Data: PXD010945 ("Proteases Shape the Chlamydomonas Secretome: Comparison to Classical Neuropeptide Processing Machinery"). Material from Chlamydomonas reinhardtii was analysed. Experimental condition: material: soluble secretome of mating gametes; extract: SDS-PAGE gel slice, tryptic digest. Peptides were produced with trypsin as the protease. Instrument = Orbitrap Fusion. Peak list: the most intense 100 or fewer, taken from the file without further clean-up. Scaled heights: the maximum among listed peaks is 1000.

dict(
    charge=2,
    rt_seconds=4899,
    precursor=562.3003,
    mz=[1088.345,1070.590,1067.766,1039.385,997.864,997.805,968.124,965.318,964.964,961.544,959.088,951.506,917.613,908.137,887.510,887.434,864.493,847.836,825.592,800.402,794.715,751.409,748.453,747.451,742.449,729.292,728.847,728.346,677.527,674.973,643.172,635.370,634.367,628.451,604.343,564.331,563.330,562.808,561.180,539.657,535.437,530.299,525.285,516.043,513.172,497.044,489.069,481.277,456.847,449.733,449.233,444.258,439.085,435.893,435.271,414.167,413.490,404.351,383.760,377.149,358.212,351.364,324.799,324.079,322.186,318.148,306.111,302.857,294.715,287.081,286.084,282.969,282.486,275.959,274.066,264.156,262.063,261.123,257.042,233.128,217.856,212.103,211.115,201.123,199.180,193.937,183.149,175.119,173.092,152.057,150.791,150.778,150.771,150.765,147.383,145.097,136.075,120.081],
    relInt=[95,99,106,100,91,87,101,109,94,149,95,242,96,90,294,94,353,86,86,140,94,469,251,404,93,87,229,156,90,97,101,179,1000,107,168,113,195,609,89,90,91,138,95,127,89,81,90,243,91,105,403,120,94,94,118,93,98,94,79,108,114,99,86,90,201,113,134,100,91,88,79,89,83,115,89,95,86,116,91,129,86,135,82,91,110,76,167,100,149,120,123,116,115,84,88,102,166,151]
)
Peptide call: ATGM(ox)IAQLFR
How sure: 99%
Runners-up: none
PTMs: oxidation on M4; Formula: C49H82N14O14S; Precursor mass error: +0.4 ppm; Matched intensity: 28%; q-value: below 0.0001; From protein: Kinesin associated protein (KAP, Q5G8B9); Protein positions: 225-234; Measured neutral mass: 1122.586 Da
Fragment matches:
120.081 imm. F
145.097 a2
173.092 b2
175.119 y1
212.103 b3-H2O
306.111 internal TGM(ox)
318.148 internal GM(ox)I
322.186 y2
377.149 b4
435.271 y3
530.299 prec-CH4SO^2
634.367 y5
635.370 y5+i
747.451 y6
748.453 y6+i
887.510 y8-CH4SO
951.506 y8
Likely also present: YPLFTTINR (2+, m/z 562.81): b2 261.123, y5 604.343, y6 751.409, y7 864.493, y8 961.544